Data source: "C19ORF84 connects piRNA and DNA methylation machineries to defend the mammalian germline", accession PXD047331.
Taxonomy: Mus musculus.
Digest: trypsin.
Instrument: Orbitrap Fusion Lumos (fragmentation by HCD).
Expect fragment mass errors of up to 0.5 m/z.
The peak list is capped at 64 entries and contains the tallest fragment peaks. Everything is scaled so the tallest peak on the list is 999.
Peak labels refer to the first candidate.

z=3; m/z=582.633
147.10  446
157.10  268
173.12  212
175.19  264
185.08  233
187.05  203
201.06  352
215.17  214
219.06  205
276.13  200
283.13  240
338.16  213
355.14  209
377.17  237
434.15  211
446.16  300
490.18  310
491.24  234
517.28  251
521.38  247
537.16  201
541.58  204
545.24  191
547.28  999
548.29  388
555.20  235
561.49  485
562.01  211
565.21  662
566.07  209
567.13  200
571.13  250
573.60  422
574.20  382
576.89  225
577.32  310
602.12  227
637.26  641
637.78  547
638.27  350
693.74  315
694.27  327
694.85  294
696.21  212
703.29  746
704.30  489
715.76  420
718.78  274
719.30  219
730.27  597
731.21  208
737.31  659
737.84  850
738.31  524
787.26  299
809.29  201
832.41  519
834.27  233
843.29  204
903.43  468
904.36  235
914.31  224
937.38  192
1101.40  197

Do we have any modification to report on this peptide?
Yes, record oxidation on M3.

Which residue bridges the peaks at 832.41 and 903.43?
A residue mass of 71.04, that of alanine (A), matches the observed gap of 71.02.

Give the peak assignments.
y1 +R = 175.19 | y2 +T = 276.13 | y3 +T = 377.17 | y4 +I = 490.18 | y5 +G = 547.28 | y7 +GV = 703.29 | y8 +E = 832.41 | y9 +A = 903.43 | b4 = 434.15 | b6 +PA = 602.12 | b7 +Q = 730.27 | b8 +I = 843.29 | b9 +A = 914.31 | y1-H2O = 157.10 | parent-H2O+++ = 576.89 | y5 iso1 = 548.29 | b7 iso1 = 731.21 | y9 iso1 = 904.36

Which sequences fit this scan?
ASM[Oxidation]QPAQIAEGVGITTR
Conf.: confident

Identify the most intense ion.
m/z 547.28 is y5: the last 5 residues (GITTR), charge 1+.